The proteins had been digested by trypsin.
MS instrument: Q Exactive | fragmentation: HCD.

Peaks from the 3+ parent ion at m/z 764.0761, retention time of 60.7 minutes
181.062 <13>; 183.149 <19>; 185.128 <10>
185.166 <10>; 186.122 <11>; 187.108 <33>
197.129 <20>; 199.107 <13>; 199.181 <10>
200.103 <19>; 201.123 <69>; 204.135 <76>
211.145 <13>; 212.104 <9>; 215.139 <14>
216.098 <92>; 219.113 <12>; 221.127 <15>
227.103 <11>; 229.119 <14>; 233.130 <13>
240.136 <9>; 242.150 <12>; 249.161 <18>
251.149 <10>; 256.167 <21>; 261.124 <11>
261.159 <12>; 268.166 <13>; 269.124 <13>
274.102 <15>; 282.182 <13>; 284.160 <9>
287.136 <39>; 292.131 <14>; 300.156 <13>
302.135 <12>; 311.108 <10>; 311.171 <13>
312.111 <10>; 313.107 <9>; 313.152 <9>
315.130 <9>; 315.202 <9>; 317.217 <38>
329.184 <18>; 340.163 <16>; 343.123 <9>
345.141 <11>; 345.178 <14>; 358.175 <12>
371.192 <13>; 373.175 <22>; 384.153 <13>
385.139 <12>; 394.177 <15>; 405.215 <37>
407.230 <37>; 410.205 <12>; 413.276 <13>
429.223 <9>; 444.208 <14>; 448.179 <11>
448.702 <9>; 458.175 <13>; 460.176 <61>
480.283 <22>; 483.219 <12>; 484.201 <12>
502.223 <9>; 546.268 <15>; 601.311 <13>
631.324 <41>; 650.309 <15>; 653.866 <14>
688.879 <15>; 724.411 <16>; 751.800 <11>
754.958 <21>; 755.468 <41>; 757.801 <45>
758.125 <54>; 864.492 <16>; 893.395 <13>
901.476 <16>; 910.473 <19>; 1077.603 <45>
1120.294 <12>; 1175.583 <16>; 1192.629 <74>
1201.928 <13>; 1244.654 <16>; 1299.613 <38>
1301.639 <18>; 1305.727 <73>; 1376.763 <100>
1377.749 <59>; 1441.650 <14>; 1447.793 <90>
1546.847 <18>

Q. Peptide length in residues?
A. Peptide length = 22 residues.

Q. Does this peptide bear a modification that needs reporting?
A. No.

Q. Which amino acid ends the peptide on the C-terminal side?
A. Residue: lysine (K).

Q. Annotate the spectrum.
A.
- y2 +GK, 204.135
- y3 +L, 317.217
- y4 +Y, 480.283
- y7 +RVE, 864.492
- y9 +NV, 1077.603
- y10 +D, 1192.629
- y11 +L, 1305.727
- y12 +A, 1376.763
- y12++, 688.879
- y13 +A, 1447.793
- y13++, 724.411
- y14 +V, 1546.847
- y17++ +ASD, 910.473
- b3 +AAI, 256.167
- y2-H2O, 186.122
- y2-NH3, 187.108
- y17-H2O++, 901.476
- internal-VAA, 242.150
- internal-SQA-H2O, 269.124
- internal-ASD, 274.102
- internal-SQA, 287.136
- internal-ALD, 300.156
- internal-SDV, 302.135
- internal-ISQ-H2O, 311.171
- internal-ISQ, 329.184
- internal-AALD, 371.192
- internal-ASDV, 373.175

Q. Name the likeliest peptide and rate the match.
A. AAISQASDVAALDNVRVEYLGK, 99%

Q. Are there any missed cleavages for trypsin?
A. Number missed: 1, directly after R16.

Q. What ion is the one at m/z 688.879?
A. The ion observed at m/z 688.879 is y12++. It represents the last 12 residues (ALDNVRVEYLGK), charge 2+.